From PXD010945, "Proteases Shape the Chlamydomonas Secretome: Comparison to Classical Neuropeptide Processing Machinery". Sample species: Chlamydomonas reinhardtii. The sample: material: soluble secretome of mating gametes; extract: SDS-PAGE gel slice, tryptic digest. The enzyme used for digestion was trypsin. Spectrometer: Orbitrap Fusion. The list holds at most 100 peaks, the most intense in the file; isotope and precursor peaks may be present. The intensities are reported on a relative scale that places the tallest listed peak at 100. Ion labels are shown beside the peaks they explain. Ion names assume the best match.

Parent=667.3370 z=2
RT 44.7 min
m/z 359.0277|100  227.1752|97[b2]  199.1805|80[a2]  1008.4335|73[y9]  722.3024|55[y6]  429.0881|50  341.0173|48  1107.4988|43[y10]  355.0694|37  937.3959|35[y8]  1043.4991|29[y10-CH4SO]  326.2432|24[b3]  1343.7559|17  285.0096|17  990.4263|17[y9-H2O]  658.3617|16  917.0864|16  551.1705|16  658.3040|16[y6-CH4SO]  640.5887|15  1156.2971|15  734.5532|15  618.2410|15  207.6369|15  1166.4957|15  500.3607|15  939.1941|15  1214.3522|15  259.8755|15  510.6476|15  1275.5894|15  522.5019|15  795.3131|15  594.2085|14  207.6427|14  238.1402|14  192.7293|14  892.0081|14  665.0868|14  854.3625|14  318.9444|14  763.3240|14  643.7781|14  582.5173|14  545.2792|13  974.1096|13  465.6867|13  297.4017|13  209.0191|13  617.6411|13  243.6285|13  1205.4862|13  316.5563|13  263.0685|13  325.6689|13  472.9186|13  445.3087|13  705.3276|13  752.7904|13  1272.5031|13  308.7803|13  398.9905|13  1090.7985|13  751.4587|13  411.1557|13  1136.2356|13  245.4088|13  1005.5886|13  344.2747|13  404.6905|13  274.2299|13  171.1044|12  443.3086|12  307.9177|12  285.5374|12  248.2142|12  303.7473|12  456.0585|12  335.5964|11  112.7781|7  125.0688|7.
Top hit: ILVANTPM(ox)DTDK
Conf.: strong
Runners-up: none close
Elemental formula: C56H96N14O21S
Backbone bonds with an ion: 4 of 11
Observed mass: 1332.659 Da
Order not shown by the fragments: N5-T6, P7-K12